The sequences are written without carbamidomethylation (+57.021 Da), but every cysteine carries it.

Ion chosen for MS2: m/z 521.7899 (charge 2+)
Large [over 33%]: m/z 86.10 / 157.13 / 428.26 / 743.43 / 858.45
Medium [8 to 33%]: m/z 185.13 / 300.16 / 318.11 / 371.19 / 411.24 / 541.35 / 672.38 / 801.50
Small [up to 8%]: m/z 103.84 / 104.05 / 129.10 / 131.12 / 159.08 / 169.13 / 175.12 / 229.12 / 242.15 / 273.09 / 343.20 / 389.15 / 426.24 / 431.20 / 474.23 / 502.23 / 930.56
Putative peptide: AIDAMIPVGR
Assignment confidence: confident, 99%
Other contenders: none in contention
Modified residues: none
Calculated mass: 1041.5641 Da
Error: +1.1 ppm
Explained intensity: 92%
Bonds covered: 6 of 9
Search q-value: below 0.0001
Assignments: a2 157.13, y8 858.45, y4 428.26, Imm-L/I 86.10, y7 743.43, b2 185.13, b3 300.16, y6 672.38, y5 541.35, b4 371.19, DAM internal 318.11, y4-NH3 411.24, Imm-M 104.05, y1 175.12, b5 502.23, ID internal 229.12, IDAM internal 431.20

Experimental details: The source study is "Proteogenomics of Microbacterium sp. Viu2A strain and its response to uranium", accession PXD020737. The sample is from Microbacterium sp. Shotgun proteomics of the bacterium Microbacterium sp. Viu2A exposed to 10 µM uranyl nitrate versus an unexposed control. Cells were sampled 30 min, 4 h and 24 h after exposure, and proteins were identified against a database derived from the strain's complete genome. The sample: strain: Viu2A. Peptides were generated by digestion with trypsin. Instrument of acquisition: Q Exactive HF.